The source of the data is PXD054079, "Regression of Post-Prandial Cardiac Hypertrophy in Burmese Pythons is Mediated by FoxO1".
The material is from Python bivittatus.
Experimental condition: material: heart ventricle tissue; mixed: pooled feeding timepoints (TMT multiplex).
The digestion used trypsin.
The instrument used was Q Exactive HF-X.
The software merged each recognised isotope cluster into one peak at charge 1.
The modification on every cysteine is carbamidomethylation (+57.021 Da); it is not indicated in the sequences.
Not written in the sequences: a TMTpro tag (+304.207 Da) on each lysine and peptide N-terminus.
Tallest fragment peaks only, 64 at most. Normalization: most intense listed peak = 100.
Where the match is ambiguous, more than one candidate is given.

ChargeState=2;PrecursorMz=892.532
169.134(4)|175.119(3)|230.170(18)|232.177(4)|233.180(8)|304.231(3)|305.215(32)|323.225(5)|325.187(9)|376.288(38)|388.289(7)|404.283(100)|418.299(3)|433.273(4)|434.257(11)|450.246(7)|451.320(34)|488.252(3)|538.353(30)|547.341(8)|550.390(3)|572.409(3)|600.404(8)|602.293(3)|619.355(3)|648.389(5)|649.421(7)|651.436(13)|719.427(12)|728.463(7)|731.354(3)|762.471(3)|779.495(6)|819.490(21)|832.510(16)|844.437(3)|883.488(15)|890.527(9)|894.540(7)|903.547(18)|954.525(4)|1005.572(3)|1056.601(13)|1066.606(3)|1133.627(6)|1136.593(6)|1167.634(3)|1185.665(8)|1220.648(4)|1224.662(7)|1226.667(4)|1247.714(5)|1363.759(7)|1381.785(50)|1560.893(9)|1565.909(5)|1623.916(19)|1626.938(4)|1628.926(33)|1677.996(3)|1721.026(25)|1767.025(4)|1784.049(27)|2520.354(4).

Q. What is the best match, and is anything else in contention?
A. VPVQYNQISK [firm]

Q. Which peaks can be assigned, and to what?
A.
305.22	whole tag
325.19	internal PVQ
376.29	a1+
404.28	b1+
451.32	y1+
488.25	internal PVQY
538.35	y2+
572.41	a3+
600.40	b3+
602.29	internal PVQYN
651.44	y3+
728.46	b4+
762.47	y4-NH3+
779.50	y4+
1005.57	b6+
1056.60	y6+
1133.63	b7+
1167.63	y7-NH3+
1363.76	y9-NH3+
1784.05	p+

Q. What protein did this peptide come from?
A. non-specific serine/threonine protein kinase (EIF2AK2, A0A9F5J0R9), residues 138 to 147.

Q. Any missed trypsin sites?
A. The peptide contains none.

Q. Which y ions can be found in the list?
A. y1, y2, y3, y4 and y6.